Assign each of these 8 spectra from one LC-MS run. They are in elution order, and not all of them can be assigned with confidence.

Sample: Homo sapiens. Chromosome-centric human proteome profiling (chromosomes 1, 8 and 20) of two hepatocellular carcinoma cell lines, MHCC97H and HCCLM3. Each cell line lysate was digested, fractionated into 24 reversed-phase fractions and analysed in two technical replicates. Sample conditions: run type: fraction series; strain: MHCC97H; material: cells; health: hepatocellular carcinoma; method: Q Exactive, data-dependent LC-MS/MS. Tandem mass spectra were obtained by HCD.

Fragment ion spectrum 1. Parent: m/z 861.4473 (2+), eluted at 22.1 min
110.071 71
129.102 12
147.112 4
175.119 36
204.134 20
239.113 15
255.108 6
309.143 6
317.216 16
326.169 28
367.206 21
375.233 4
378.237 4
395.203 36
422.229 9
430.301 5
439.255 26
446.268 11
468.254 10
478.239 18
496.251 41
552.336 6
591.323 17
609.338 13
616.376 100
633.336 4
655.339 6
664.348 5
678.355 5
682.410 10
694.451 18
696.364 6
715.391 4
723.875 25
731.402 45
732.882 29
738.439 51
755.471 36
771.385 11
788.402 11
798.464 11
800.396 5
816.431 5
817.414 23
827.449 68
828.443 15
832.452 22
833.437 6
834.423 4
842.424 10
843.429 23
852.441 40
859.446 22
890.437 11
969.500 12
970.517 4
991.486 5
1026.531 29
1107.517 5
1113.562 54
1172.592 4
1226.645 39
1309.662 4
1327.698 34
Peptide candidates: {"ASVHTLSGHTN[+0.9840]AVATVR": 0.99}
Monoisotopic mass: 1720.8856 Da
Observed mass: 1720.880 Da
Stretches of unproven order: A1-V3, A12-V13, T15-V16
Matched peaks: 616.376 y6, 110.071 Imm-H, 1113.562 y11, 731.402 y7, 496.251 b5, 852.441 p-H2O 2+, 1226.645 y12, 175.119 y1, 395.203 b4, 1327.698 y13, 1026.531 y10, 732.882 y14 2+, 723.875 y14-H2O 2+, 817.414 y16-NH3 2+, 832.452 y8, 367.206 a4, 478.239 b5-H2O, 591.323 b6-H2O, 239.113 int. HT, 609.338 b6, 969.500 y9, 890.437 b9, 446.268 y4, 468.254 a5, 655.339 y13-H2O 2+, 696.364 b7, 678.355 b7-H2O, 991.486 b10, 664.348 y13 2+, 375.233 y3, 1309.662 y13-H2O

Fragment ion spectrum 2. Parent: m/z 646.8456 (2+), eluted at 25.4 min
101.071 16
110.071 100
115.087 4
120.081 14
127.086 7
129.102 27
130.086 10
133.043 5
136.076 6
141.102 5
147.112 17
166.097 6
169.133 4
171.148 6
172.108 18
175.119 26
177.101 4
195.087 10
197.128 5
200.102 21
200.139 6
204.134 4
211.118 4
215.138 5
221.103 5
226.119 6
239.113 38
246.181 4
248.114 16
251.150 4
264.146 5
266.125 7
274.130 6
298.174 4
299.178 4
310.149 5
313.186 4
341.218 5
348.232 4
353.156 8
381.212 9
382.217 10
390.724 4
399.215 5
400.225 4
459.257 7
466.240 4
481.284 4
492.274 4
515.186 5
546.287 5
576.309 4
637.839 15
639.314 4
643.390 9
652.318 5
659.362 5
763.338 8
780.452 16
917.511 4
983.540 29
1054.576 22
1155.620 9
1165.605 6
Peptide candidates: {"HTAPQVLFSHR": 0.99}
Monoisotopic mass: 1291.6786 Da
Observed mass: 1291.677 Da
Stretches of unproven order: P4-V6, L7-H10
Matched peaks: 110.071 Imm-H, 239.113 b2, 983.540 y8, 175.119 y1, 1054.576 y9, 101.071 Imm-Q, 637.839 p-H2O 2+, 120.081 Imm-F, 1155.620 y10, 226.119 int. PQ, 221.103 b2-H2O, 659.362 y5, 310.149 b3, 341.218 int. QVL, 211.118 a2, 492.274 y8 2+

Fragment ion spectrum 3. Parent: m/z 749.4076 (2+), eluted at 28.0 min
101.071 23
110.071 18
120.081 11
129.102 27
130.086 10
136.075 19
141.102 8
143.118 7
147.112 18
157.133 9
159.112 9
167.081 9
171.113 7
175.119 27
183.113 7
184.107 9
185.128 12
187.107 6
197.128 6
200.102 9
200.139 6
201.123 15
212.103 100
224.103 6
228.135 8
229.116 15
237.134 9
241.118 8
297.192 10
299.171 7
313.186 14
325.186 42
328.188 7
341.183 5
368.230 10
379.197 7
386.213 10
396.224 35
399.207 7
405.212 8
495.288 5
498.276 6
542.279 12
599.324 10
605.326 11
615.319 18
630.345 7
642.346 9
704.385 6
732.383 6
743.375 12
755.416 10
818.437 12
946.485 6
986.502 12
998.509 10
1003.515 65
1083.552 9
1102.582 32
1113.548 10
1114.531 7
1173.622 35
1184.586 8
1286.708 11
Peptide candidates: {"PNIAVGQNVTVTER": 0.99}
Monoisotopic mass: 1496.7947 Da
Observed mass: 1496.801 Da
Stretches of unproven order: P1-N2, T10-V11, T12-E13
Matched peaks: 212.103 b2, 1003.515 y9, 325.186 b3, 396.224 b4, 1173.622 y11, 1102.582 y10, 175.119 y1, 101.071 Imm-Q, 201.123 int. VT, 818.437 y7, 185.128 int. IA, 1286.708 y12, 605.326 y5, 368.230 a4, 297.192 a3, 184.107 a2, 157.133 int. IA-CO, 228.135 int. NI, 405.212 y3, 171.113 int. AV, 143.118 int. AV-CO, 183.113 int. VT-H2O, 379.197 b4-NH3, 299.171 int. NIA, 200.139 int. NI-CO, 704.385 y6, 946.485 y8, 495.288 b5

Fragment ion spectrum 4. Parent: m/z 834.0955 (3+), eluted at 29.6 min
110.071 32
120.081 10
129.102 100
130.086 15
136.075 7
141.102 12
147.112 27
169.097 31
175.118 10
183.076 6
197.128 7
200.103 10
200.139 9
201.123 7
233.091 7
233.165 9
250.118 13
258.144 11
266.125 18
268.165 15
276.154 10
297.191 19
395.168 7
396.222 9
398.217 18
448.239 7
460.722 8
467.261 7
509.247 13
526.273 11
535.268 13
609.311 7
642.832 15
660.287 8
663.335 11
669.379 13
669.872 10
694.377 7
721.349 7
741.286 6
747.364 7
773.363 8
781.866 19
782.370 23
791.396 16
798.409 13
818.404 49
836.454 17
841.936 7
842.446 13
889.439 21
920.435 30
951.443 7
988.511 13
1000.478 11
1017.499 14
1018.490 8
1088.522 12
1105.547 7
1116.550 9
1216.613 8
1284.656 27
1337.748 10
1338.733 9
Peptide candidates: {"LFHQHQEPAKPAVQAPWSTAEK": 0.99}
Monoisotopic mass: 2499.2659 Da
Observed mass: 2499.265 Da
Stretches of unproven order: L1-H3, P11-Q14, T19-A20
Matched peaks: 129.102 y1-H2O, 818.404 y7, 110.071 Imm-H, 169.097 int. PA, 920.435 b7, 1284.656 y12, 147.112 y1, 889.439 y8, 297.191 int. PAK, 266.125 int. HQ, 398.217 b3, 791.396 b6, 130.086 y1-NH3, 268.165 int. PAV, 642.832 y12 2+, 1017.499 b8, 535.268 y5, 509.247 b8 2+, 141.102 int. PA-CO, 1088.522 b9, 526.273 b4, 258.144 y2-H2O, 663.335 b5, 200.103 int. QA, 276.154 y2, 120.081 Imm-F, 396.222 int. PAVQ, 233.165 a2, 200.139 int. AK, 460.722 b7 2+, 1216.613 b10, 467.261 int. PAVQA, 395.168 int. HQE, 448.239 y4, 841.936 b15 2+, 721.349 y6

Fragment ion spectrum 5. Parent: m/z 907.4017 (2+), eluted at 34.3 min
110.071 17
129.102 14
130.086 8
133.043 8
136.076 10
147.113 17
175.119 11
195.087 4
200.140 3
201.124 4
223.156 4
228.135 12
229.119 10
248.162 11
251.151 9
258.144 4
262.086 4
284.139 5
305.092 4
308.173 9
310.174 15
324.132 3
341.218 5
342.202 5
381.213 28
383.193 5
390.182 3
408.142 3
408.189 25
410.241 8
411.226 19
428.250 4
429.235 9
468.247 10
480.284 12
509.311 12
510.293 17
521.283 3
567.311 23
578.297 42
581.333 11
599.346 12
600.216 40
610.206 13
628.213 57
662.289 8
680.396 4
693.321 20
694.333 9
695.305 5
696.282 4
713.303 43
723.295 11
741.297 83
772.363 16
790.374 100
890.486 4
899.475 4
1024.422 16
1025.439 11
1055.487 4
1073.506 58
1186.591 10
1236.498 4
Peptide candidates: {"SGC[+57.0215]EGHLPWPN[+0.9840]GIC[+57.0215]TK": 0.99}
Monoisotopic mass: 1812.7923 Da
Observed mass: 1812.789 Da
Stretches of unproven order: S1-C3, E4-H6, P8-W9, G12-I13
Matched peaks: 790.374 y7, 741.297 b7, 1073.506 y9, 628.213 b6, 713.303 a7, 578.297 y5, 600.216 a6, 408.189 y3, 693.321 y6, 147.113 y1, 110.071 Imm-H, 1024.422 b9, 772.363 y7-H2O, 129.102 y1-H2O, 610.206 b6-H2O, 248.162 y2, 723.295 b7-H2O, 1186.591 y10, 251.151 int. HL, 308.173 int. GHL, 133.043 Imm-C(cam), 130.086 y1-NH3, 695.305 b13-NH3 2+, 383.193 int. PN[+0.9840]GI, 284.139 int. PW, 1236.498 b11, 305.092 b3, 223.156 int. HL-CO, 262.086 int. C[+57.0215]T, 1055.487 y9-H2O, 195.087 int. GH, 324.132 int. EGH, 390.182 y3-H2O

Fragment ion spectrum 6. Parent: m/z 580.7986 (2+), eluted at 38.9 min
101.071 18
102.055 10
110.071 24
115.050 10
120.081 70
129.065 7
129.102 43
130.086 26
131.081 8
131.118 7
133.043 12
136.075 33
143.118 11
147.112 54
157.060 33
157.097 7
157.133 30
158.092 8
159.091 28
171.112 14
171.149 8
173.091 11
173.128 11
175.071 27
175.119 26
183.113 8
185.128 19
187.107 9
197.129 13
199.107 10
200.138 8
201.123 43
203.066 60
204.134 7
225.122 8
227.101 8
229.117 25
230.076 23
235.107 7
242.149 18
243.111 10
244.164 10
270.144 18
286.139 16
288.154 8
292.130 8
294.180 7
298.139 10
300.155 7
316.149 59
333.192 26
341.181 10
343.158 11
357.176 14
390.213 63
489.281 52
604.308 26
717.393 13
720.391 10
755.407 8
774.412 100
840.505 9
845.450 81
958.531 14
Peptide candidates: {"SDLAGLDVGWK": 0.99}
Monoisotopic mass: 1159.5873 Da
Observed mass: 1159.583 Da
Stretches of unproven order: S1-D2
Matched peaks: 774.412 y7, 845.450 y8, 390.213 y3, 203.066 b2, 316.149 b3, 147.112 y1, 489.281 y4, 129.102 y1-H2O, 201.123 int. DL-CO, 157.133 int. LA-CO, 159.091 Imm-W, 175.071 a2, 333.192 y2, 130.086 y1-NH3, 604.308 y5, 229.117 int. DL, 185.128 int. LA, 101.071 int. AG-CO, 242.149 int. LAG, 286.139 int. GLD, 357.176 int. DLAG, 171.112 int. GL, 958.531 y9, 717.393 y6, 143.118 int. GL-CO, 298.139 b3-H2O, 288.154 a3, 157.097 int. VG, 129.065 int. AG, 300.155 int. DLA

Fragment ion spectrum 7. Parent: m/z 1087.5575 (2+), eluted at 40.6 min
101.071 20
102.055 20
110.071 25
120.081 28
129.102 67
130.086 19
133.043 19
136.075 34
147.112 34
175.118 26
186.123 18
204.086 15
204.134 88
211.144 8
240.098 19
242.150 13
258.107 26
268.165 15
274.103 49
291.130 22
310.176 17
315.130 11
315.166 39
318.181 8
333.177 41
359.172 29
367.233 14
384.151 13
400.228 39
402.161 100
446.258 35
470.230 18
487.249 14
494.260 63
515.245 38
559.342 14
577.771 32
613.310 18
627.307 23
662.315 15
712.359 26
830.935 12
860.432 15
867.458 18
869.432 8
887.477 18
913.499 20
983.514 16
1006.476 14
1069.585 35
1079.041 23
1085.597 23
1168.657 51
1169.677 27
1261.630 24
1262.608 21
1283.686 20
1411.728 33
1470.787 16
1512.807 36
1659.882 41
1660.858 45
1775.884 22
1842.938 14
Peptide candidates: {"SGEQIFTQDVRPEQLLEGK": 0.99}
Monoisotopic mass: 2173.1015 Da
Observed mass: 2173.100 Da
Stretches of unproven order: S1-E3, P12-Q14
Matched peaks: 402.161 b4, 204.134 y2, 129.102 y1-H2O, 1168.657 y10, 274.103 b3, 333.177 y3, 1659.882 y14, 315.166 y3-H2O, 515.245 b5, 1512.807 y13, 446.258 y4, 1069.585 y9, 147.112 y1, 1411.728 y12, 120.081 Imm-F, 258.107 int. EQ, 1261.630 b11, 1079.041 p-NH3 2+, 913.499 y8, 101.071 Imm-Q, 1283.686 y11, 102.055 Imm-E, 130.086 y1-NH3, 240.098 int. EQ-H2O, 186.123 y2-H2O, 662.315 b6, 559.342 y5, 487.249 a5, 384.151 b4-H2O, 242.150 int. QI, 315.130 int. GEQ

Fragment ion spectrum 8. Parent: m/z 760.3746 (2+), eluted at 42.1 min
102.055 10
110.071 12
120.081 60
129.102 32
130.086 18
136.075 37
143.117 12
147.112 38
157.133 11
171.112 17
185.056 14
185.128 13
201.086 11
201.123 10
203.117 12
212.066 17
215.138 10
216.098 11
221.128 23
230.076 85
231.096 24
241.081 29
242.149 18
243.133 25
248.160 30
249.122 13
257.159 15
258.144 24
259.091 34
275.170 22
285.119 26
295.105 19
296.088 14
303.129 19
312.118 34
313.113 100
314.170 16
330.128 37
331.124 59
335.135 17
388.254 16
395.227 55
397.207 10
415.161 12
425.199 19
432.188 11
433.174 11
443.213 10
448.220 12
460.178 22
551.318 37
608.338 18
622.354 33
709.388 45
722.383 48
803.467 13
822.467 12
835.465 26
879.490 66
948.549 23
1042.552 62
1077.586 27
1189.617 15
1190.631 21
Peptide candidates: {"N[+0.9840]NTFYGLSAGVFTK": 0.55, "NN[+0.9840]TFYGLSAGVFTK": 0.40}
Observed mass: 1518.735 Da
Matched peaks (top candidate): 313.113 b3-H2O, 230.076 b2, 879.490 y9, 1042.552 y10, 120.081 Imm-F, 331.124 b3, 395.227 y3, 709.388 y7, 147.112 y1, 551.318 y5, 136.075 Imm-Y, 622.354 y6, 129.102 y1-H2O, 248.160 y2, 258.144 int. GLS, 221.128 int. TF-CO, 460.178 b4-H2O, 303.129 a3, 130.086 y1-NH3, 212.066 b2-H2O, 171.112 int. GL, 1189.617 y11, 249.122 int. TF, 822.467 y8, 143.117 int. GL-CO, 216.098 int. NT, 201.123 int. LS